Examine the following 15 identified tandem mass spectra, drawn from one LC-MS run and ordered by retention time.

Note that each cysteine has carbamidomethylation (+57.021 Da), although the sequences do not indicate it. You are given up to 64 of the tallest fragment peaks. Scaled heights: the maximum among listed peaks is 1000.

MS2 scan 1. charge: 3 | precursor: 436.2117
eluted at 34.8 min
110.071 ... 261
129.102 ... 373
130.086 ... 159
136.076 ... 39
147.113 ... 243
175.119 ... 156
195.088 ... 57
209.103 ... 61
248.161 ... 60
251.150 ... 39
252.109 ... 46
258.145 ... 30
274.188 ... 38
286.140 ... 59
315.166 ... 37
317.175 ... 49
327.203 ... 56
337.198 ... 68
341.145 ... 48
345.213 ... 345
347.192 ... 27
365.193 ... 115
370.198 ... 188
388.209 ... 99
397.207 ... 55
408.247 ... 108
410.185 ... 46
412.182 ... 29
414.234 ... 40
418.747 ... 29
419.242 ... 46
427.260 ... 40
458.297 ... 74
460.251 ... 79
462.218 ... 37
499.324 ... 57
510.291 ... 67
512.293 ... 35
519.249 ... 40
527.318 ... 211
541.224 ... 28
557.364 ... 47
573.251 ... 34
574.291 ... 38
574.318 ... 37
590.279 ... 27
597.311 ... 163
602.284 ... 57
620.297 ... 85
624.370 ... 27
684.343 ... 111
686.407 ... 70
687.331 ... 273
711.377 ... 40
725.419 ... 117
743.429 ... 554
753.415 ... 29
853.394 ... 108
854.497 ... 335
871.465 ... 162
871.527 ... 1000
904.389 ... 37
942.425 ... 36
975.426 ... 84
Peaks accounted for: 147.113: y1 | 347.192: y3 | 462.218: y4 | 590.279: y5 | 687.331: y6 | 251.150: b2 | 388.209: b3 | 519.249: b4 | 620.297: b5 | 129.102: y1-H2O | 130.086: y1-NH3 | 258.145: y2-H2O | 573.251: y5-NH3 | 370.198: b3-H2O | 602.284: b5-H2O | 942.425: b8-H2O | 341.145: int. PQD | 412.182: int. PQDA | 541.224: int. PQDAE | 110.071: imm(H)
Best hit: HIHMTPQDAEK - 0.99
Monoisotopic mass: 1305.6136 Da | Error: -0.2 ppm | Measured neutral mass: 1305.613 Da

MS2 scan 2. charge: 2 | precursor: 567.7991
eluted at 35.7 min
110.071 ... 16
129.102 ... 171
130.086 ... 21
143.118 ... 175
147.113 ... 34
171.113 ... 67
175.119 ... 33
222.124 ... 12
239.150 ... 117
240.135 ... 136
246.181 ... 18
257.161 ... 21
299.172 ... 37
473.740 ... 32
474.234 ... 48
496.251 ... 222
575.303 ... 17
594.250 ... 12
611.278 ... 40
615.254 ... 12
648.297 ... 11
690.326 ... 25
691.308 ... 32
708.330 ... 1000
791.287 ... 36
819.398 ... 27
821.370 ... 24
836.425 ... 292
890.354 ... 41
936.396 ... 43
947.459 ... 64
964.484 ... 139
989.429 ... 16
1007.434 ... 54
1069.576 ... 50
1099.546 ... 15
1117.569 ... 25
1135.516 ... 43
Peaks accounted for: 175.119: y1 | 496.251: y4 | 611.278: y5 | 708.330: y6 | 836.425: y7 | 964.484: y8 | 171.113: b2 | 299.172: b3 | 594.250: y5-NH3 | 690.326: y6-H2O | 691.308: y6-NH3 | 819.398: y7-NH3 | 947.459: y8-NH3 | 473.740: y8-H2O^2 | 474.234: y8-NH3^2 | 143.118: a2 | 257.161: int. QK
Best hit: GIQKPDGTYR - 0.99
Monoisotopic mass: 1133.5829 Da | Error: +0.6 ppm | Measured neutral mass: 1133.584 Da

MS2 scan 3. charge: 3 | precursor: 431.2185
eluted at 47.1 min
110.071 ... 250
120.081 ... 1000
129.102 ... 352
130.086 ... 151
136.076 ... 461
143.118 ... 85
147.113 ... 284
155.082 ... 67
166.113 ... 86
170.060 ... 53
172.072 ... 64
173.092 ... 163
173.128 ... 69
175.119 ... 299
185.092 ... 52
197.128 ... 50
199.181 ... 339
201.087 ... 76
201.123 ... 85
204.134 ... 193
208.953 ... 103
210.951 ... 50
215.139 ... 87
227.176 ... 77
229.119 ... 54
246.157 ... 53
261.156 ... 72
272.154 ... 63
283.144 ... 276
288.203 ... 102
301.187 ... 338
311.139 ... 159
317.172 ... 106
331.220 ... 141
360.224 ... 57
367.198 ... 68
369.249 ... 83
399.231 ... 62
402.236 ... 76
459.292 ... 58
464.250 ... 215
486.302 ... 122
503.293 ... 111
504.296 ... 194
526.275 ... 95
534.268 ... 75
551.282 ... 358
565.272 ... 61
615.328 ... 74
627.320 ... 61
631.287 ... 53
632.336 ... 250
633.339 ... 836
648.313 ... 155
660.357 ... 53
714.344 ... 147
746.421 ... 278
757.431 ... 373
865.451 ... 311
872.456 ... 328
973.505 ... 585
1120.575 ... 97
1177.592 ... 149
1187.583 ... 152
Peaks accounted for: 175.119: y1 | 331.220: y2 | 166.113: y2^2 | 272.154: y4^2 | 757.431: y6 | 872.456: y7 | 973.505: y8 | 1120.575: y9 | 1177.592: y10 | 172.072: b2 | 526.275: y4-NH3 | 627.320: y5-NH3 | 120.081: imm(F)
Best hit: NGFTDITPDRR - 0.99
Monoisotopic mass: 1290.6317 Da | Error: +1.6 ppm | Measured neutral mass: 1290.634 Da

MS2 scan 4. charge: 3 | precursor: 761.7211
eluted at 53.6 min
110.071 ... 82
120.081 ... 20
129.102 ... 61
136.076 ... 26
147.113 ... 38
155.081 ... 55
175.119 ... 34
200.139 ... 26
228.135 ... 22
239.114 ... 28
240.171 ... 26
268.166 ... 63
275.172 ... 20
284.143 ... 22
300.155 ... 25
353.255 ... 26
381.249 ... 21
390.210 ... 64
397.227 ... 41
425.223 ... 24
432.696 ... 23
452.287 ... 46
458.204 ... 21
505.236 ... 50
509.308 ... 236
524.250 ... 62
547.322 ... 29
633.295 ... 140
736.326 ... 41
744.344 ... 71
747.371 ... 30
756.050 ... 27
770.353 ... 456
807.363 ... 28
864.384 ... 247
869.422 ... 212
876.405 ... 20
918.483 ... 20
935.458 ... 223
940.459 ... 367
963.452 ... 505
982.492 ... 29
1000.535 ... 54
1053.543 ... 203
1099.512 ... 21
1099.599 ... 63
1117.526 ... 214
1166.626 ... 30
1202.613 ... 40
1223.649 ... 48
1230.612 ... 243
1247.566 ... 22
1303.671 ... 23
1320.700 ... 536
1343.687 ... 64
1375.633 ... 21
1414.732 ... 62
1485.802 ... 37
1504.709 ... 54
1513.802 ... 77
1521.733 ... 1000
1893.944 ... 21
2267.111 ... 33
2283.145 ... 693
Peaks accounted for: 175.119: y1 | 390.210: y4 | 505.236: y5 | 633.295: y6 | 770.353: y7 | 869.422: y8 | 940.459: y9 | 1053.543: y10 | 1166.626: y11 | 1223.649: y12 | 1320.700: y13 | 736.326: b6 | 807.363: b7 | 864.384: b8 | 432.696: b8^2 | 963.452: b9 | 1117.526: b11 | 1230.612: b12 | 1343.687: b13 | 1414.732: b14 | 1513.802: b15 | 1893.944: b18 | 1303.671: y13-NH3 | 1099.512: b11-H2O | 935.458: a9 | 1202.613: a12 | 1485.802: a15 | 756.050: parent-NH3^3 | 2283.145: parent | 155.081: int. PG | 228.135: int. AGV | 268.166: int. PGL | 381.249: int. PGLI | 452.287: int. PGLIA | 110.071: imm(H) | 136.076: imm(Y)
Best hit: RTYEEGAGVPGLIAVHQDASGR - 0.99
Monoisotopic mass: 2282.1404 Da | Error: +0.5 ppm | Measured neutral mass: 2282.141 Da

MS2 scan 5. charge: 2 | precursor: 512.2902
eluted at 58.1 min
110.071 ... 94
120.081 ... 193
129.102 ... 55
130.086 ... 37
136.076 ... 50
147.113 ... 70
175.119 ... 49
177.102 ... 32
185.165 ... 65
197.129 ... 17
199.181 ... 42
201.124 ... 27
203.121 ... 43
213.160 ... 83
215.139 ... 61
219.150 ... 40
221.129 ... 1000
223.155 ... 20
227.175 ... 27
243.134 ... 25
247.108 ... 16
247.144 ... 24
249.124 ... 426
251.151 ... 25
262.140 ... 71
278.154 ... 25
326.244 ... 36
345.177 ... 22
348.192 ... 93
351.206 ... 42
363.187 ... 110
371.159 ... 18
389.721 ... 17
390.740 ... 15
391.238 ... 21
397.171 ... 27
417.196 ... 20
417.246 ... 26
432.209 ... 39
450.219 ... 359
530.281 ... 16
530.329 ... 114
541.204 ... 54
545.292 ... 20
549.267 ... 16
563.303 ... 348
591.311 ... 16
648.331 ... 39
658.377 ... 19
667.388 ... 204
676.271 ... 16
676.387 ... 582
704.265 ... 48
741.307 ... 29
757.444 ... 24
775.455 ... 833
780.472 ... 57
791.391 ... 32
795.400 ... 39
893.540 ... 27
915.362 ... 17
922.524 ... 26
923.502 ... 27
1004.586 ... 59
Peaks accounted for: 147.113: y1 | 262.140: y2 | 363.187: y3 | 450.219: y4 | 563.303: y5 | 676.387: y6 | 775.455: y7 | 922.524: y8 | 249.124: b2 | 348.192: b3 | 129.102: y1-H2O | 130.086: y1-NH3 | 345.177: y3-H2O | 432.209: y4-H2O | 545.292: y5-H2O | 658.377: y6-H2O | 757.444: y7-H2O | 221.129: a2 | 185.165: int. VL-CO | 199.181: int. LI-CO | 201.124: int. IS | 213.160: int. VL | 219.150: int. FV-CO | 227.175: int. LI | 247.144: int. FV | 326.244: int. VLI | 417.196: int. ISTD | 120.081: imm(F)
Best hit: TFVLISTDK - 0.99
Monoisotopic mass: 1022.5648 Da | Error: +1.0 ppm | Measured neutral mass: 1022.566 Da
Looks chimeric with: ELLHLLER, charge 2, m/z 511.80; its peaks: 175.119: y1 | 243.134: b2 | 417.246: y3 | 530.329: y4 | 667.388: y5 | 780.472: y6

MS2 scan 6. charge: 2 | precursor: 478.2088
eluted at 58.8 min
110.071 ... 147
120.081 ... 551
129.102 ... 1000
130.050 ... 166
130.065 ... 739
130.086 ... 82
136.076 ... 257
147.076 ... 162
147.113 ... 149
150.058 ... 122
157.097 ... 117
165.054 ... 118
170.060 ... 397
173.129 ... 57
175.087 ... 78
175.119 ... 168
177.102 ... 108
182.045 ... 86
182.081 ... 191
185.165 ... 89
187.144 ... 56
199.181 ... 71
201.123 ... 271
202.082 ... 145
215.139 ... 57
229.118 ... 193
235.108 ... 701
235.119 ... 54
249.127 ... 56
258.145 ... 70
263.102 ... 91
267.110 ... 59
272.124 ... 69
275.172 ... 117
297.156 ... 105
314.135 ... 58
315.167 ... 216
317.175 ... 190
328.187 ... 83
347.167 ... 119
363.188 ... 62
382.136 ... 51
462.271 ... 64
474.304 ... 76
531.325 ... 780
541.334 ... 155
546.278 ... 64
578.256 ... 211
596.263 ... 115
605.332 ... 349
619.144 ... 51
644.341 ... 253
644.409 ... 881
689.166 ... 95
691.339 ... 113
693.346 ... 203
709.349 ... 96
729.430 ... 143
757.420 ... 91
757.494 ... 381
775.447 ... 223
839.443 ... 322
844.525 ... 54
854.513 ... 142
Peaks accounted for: 175.119: y1 | 546.278: y4 | 693.346: y5 | 382.136: a3 | 120.081: imm(F)
Best hit: DM(+15.99)FNAWR - 0.90
Monoisotopic mass: 954.4018 Da | Error: +1.3 ppm | Measured neutral mass: 954.403 Da

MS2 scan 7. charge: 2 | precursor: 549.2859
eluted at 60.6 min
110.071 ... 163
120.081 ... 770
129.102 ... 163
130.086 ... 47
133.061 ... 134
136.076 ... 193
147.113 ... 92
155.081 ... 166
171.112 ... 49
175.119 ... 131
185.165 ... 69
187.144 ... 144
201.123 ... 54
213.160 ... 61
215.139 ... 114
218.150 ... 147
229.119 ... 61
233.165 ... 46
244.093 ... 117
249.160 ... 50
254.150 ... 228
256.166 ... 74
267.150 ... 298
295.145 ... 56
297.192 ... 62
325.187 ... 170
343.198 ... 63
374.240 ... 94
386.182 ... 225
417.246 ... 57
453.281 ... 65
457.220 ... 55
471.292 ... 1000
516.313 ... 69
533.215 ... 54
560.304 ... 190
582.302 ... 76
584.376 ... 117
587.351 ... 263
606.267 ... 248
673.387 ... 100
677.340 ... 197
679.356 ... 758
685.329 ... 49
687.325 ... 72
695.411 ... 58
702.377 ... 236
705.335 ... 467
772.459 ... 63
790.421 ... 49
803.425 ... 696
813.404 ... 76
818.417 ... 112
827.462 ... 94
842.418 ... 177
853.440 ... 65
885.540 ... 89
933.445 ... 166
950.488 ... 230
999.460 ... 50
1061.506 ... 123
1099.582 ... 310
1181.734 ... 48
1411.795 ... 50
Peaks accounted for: 175.119: y1 | 417.246: y3 | 516.313: y4 | 587.351: y5 | 702.377: y6 | 803.425: y7 | 950.488: y8 | 295.145: b2 | 267.150: a2 | 120.081: imm(F)
Best hit: FFTDAVLER - 0.99
Monoisotopic mass: 1096.5553 Da | Error: +1.8 ppm | Measured neutral mass: 1096.557 Da

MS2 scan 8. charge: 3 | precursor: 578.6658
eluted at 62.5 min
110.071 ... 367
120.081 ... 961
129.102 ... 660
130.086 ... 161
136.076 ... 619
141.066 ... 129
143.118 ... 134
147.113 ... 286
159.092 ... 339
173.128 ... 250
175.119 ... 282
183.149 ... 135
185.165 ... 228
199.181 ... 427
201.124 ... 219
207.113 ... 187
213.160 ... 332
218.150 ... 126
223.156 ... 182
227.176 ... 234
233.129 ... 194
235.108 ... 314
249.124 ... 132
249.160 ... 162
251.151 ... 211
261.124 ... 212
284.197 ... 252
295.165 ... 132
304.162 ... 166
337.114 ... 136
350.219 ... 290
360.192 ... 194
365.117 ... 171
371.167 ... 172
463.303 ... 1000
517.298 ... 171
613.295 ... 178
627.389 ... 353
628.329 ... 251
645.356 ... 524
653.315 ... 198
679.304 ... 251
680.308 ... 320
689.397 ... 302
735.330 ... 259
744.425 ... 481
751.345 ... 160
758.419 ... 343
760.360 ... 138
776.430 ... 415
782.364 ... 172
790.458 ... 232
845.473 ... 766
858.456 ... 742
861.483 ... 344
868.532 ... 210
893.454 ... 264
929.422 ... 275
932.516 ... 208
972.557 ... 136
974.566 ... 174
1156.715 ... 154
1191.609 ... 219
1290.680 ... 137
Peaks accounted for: 147.113: y1 | 218.150: y2 | 517.298: y5 | 645.356: y6 | 744.425: y7 | 845.473: y8 | 251.151: b2 | 350.219: b3 | 463.303: b4 | 689.397: b6 | 776.430: b7 | 129.102: y1-H2O | 130.086: y1-NH3 | 201.124: y2-NH3 | 628.329: y6-NH3 | 790.458: y15-NH3^2 | 758.419: b7-H2O | 972.557: b9-H2O | 223.156: a2 | 110.071: imm(H)
Best hit: HIVIPESLTVQDLAAK - 0.99
Monoisotopic mass: 1732.9723 Da | Error: +1.9 ppm | Measured neutral mass: 1732.976 Da

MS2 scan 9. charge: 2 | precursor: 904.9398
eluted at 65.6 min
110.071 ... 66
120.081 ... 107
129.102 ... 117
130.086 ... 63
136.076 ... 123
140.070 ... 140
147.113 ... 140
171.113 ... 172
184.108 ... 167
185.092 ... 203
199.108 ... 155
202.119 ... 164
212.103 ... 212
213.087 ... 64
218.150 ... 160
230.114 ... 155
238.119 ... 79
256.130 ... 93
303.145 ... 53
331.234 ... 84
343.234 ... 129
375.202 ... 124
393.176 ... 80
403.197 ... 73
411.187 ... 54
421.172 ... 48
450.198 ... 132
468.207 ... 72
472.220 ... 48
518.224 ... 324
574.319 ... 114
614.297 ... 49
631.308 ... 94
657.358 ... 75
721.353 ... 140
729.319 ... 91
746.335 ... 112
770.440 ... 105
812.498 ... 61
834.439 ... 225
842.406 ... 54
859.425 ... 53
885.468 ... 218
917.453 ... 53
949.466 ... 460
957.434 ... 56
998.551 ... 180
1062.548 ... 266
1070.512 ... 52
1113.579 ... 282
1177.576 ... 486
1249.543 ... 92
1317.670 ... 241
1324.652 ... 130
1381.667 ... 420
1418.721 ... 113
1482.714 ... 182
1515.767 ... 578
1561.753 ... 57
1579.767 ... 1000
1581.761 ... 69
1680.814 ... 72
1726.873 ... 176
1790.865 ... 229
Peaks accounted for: 147.113: y1 | 218.150: y2 | 331.234: y3 | 574.319: y5 | 721.353: y6 | 834.439: y7 | 949.466: y8 | 1062.548: y9 | 1177.576: y10 | 1324.652: y11 | 1381.667: y12 | 1482.714: y13 | 1579.767: y14 | 1680.814: y15 | 230.114: b2 | 129.102: y1-H2O | 130.086: y1-NH3 | 657.358: y6-CH4SO | 770.440: y7-CH4SO | 885.468: y8-CH4SO | 998.551: y9-CH4SO | 1113.579: y10-CH4SO | 1317.670: y12-CH4SO | 1418.721: y13-CH4SO | 1515.767: y14-CH4SO | 1561.753: y14-H2O | 212.103: b2-H2O | 213.087: b2-NH3 | 411.187: b4-NH3 | 468.207: b5-NH3 | 614.297: b6-H2O | 729.319: b7-H2O | 842.406: b8-H2O | 957.434: b9-H2O | 1070.512: b10-H2O | 202.119: a2 | 171.113: int. TP-CO | 199.108: int. TP | 238.119: int. PTG-H2O | 256.130: int. PTG | 403.197: int. PTGF | 421.172: int. TGFD | 518.224: int. PTGFD | 631.308: int. PTGFDI | 120.081: imm(F)
Best hit: QTPTGFDIDLM(+15.99)NEIAK - 0.99
Monoisotopic mass: 1807.8662 Da | Error: -0.6 ppm | Measured neutral mass: 1807.865 Da

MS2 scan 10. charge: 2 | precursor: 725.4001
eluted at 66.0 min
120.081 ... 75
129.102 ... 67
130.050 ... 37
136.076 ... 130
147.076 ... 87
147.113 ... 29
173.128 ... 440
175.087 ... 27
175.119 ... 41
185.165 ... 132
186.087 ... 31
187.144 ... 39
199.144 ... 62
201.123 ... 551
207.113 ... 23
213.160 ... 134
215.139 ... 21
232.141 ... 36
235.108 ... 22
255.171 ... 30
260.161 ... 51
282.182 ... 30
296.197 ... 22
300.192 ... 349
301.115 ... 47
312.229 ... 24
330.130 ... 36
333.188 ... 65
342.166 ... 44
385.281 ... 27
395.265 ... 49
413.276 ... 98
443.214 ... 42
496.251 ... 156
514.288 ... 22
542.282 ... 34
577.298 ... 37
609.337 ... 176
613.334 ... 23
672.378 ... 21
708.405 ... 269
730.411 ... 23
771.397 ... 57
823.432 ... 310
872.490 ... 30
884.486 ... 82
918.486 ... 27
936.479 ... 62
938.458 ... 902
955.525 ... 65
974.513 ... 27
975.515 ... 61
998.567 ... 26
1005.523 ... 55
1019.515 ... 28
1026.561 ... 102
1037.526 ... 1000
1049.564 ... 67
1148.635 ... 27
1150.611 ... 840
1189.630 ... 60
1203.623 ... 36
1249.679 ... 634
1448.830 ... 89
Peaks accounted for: 175.119: y1 | 232.141: y2 | 333.188: y3 | 496.251: y4 | 609.337: y5 | 708.405: y6 | 823.432: y7 | 938.458: y8 | 1037.526: y9 | 1150.611: y10 | 1249.679: y11 | 201.123: b2 | 300.192: b3 | 413.276: b4 | 1019.515: y9-H2O | 282.182: b3-H2O | 395.265: b4-H2O | 173.128: a2 | 385.281: a4 | 185.165: int. VL-CO | 199.144: int. VV | 213.160: int. VL | 312.229: int. VVL | 330.130: int. VDD | 443.214: int. LVDD | 136.076: imm(Y)
Best hit: TVVLVDDVLYTGR - 0.99
Monoisotopic mass: 1448.7875 Da | Error: -1.3 ppm | Measured neutral mass: 1448.786 Da
Looks chimeric with: DGQVIIVDEFTGR, charge 2, m/z 724.87; its peaks: 301.115: b3 | 936.479: y8 | 1049.564: y9 | 1148.635: y10

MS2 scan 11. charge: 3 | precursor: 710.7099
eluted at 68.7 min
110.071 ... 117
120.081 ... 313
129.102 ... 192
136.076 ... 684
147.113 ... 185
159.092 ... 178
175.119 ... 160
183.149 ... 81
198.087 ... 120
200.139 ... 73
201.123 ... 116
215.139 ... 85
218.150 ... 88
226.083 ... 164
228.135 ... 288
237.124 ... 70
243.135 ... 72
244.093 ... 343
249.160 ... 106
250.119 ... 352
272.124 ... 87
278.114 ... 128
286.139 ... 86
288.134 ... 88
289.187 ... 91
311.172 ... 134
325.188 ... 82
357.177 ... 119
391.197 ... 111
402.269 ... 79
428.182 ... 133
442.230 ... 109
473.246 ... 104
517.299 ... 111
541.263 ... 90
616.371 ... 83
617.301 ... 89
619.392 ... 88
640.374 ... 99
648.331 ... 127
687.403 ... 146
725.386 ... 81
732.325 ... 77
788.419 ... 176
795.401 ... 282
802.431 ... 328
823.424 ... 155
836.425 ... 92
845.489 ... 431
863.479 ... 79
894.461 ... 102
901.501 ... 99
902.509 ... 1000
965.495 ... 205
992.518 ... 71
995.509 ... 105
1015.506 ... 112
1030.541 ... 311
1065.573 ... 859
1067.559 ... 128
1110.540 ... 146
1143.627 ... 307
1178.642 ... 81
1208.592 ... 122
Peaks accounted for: 147.113: y1 | 218.150: y2 | 289.187: y3 | 402.269: y4 | 517.299: y5 | 616.371: y6 | 687.403: y7 | 802.431: y8 | 965.495: y9 | 228.135: b2 | 442.230: b4 | 823.424: b8 | 129.102: y1-H2O | 201.123: y2-NH3 | 200.139: a2 | 286.139: int. DAV | 325.188: int. PIN | 136.076: imm(Y)
Best hit: INVDPINGLQTYDAVDLAAK - 0.99
Monoisotopic mass: 2129.1004 Da | Error: +3.5 ppm | Measured neutral mass: 2129.108 Da

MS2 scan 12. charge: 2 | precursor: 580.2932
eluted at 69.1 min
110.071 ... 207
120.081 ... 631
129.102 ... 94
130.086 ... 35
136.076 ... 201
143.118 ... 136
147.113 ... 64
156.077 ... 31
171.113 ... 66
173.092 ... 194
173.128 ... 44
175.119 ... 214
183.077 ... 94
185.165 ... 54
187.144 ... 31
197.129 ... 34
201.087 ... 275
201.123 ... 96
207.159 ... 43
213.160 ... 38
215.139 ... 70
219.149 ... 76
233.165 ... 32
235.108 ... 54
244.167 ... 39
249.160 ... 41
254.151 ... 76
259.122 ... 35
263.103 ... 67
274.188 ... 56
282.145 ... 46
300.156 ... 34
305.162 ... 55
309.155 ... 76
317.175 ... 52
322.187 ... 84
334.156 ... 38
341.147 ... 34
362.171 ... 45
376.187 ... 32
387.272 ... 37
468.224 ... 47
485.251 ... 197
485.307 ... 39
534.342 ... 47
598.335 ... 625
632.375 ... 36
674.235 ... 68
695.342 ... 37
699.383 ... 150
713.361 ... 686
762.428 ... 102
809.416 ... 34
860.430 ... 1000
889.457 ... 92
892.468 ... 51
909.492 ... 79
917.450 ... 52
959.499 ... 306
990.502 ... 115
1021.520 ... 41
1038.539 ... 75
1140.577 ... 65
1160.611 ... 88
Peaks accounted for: 175.119: y1 | 322.187: y2 | 485.251: y3 | 598.335: y4 | 713.361: y5 | 860.430: y6 | 959.499: y7 | 201.087: b2 | 300.156: b3 | 305.162: y2-NH3 | 468.224: y3-NH3 | 183.077: b2-H2O | 282.145: b3-H2O | 173.092: a2 | 143.118: int. AV-CO | 171.113: int. AV | 235.108: int. FD-CO | 263.103: int. FD | 362.171: int. VFD | 376.187: int. FDL | 120.081: imm(F) | 136.076: imm(Y)
Best hit: EAVFDLYFR - 0.99
Monoisotopic mass: 1158.5710 Da | Error: +0.8 ppm | Measured neutral mass: 1158.572 Da

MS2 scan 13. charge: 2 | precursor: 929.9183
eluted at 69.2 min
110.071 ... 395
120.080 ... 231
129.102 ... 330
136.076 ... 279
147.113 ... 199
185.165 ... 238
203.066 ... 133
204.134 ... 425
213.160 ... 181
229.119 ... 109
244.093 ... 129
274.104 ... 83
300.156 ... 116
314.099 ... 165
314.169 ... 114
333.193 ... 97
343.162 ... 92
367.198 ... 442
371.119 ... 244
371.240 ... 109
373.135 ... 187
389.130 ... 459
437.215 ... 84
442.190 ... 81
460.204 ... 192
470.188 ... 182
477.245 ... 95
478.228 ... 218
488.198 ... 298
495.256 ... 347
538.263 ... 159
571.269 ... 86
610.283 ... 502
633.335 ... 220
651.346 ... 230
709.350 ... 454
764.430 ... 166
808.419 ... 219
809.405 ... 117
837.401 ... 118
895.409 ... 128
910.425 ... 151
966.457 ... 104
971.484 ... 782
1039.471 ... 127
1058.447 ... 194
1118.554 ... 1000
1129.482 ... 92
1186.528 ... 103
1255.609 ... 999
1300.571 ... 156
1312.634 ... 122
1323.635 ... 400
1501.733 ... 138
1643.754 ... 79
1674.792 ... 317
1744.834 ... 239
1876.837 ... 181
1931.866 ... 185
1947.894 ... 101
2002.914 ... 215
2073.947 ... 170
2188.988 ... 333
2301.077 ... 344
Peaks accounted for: 147.113: y1 | 333.193: y2 | 910.425: y7 | 1039.471: y8 | 1186.528: y9 | 1300.571: y10 | 213.160: b2 | 129.102: y1-H2O | 185.165: a2 | 120.080: imm(F)
Best hit: VLADCNFETFDDVWK - 0.90
Monoisotopic mass: 1857.8244 Da | Error: -1.2 ppm | Measured neutral mass: 1857.822 Da

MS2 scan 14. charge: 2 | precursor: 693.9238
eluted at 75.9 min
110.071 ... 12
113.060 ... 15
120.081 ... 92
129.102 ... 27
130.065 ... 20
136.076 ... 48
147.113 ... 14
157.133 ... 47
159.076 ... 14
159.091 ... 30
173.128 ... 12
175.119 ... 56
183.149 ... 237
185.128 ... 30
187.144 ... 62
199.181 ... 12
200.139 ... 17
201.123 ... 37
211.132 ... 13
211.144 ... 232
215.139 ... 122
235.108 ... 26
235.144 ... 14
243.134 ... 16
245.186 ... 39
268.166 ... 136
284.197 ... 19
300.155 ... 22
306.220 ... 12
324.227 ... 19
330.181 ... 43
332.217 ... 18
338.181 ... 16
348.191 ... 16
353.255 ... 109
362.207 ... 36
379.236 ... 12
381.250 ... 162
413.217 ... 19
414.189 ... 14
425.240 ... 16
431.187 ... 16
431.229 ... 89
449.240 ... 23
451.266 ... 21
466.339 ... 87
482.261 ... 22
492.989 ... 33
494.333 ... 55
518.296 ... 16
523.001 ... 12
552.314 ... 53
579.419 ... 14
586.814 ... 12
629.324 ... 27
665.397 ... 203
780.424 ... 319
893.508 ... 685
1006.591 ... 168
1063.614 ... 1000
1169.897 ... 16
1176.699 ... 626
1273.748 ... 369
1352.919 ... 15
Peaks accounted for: 175.119: y1 | 338.181: y2 | 451.266: y3 | 552.314: y4 | 665.397: y5 | 780.424: y6 | 893.508: y7 | 1006.591: y8 | 1063.614: y9 | 1176.699: y10 | 1273.748: y11 | 211.144: b2 | 324.227: b3 | 381.250: b4 | 494.333: b5 | 306.220: b3-H2O | 183.149: a2 | 353.255: a4 | 466.339: a5 | 187.144: int. IT-CO | 215.139: int. IT | 268.166: int. PLG | 284.197: int. LGI | 136.076: imm(Y)
Best hit: LPLGILDITLYR - 0.99
Monoisotopic mass: 1385.8282 Da | Error: +3.5 ppm | Measured neutral mass: 1385.833 Da

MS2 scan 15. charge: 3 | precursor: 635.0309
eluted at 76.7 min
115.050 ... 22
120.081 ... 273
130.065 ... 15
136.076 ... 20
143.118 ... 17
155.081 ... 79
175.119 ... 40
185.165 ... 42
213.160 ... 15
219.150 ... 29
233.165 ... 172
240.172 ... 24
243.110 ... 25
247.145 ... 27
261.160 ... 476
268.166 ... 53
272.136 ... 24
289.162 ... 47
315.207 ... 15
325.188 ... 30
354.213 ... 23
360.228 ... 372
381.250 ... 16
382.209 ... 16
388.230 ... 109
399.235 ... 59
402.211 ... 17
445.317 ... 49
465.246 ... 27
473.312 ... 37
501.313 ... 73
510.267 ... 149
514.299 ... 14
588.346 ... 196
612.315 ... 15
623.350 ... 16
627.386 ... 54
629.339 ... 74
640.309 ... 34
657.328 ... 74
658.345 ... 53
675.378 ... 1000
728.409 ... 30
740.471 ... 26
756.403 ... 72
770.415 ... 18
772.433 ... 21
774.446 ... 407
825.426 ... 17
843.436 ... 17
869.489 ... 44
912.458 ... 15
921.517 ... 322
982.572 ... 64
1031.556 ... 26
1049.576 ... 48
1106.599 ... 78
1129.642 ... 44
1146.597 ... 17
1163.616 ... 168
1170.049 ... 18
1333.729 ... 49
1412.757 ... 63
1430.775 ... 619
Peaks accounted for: 175.119: y1 | 289.162: y2 | 388.230: y3 | 501.313: y4 | 588.346: y5 | 675.378: y6 | 774.446: y7 | 921.517: y8 | 1049.576: y9 | 1106.599: y10 | 1163.616: y11 | 1333.729: y13 | 1430.775: y14 | 772.433: y15^2 | 261.160: b2 | 360.228: b3 | 473.312: b4 | 627.386: b6 | 740.471: b7 | 982.572: b10 | 1129.642: b11 | 272.136: y2-NH3 | 1031.556: y9-H2O | 1146.597: y11-NH3 | 1412.757: y14-H2O | 233.165: a2 | 445.317: a4 | 115.050: int. GG | 155.081: int. PG | 185.165: int. VI-CO | 213.160: int. VI | 219.150: int. FV-CO | 243.110: int. GGQ | 247.145: int. FV | 268.166: int. IPG | 325.188: int. PGLG | 381.250: int. IPGL | 382.209: int. PGLGG | 510.267: int. PGLGGQ | 120.081: imm(F)
Best hit: IFVIPGLGGQFVSSIVNR - 0.99
Monoisotopic mass: 1902.0727 Da | Error: -1.0 ppm | Measured neutral mass: 1902.071 Da

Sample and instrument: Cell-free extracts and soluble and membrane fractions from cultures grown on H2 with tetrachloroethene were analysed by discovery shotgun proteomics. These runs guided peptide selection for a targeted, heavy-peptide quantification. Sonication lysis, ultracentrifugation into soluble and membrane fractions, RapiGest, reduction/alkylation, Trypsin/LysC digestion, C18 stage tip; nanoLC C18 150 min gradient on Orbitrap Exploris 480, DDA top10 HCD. Digestion of the proteins employed trypsin. The mass spectrometer was Orbitrap Exploris 480.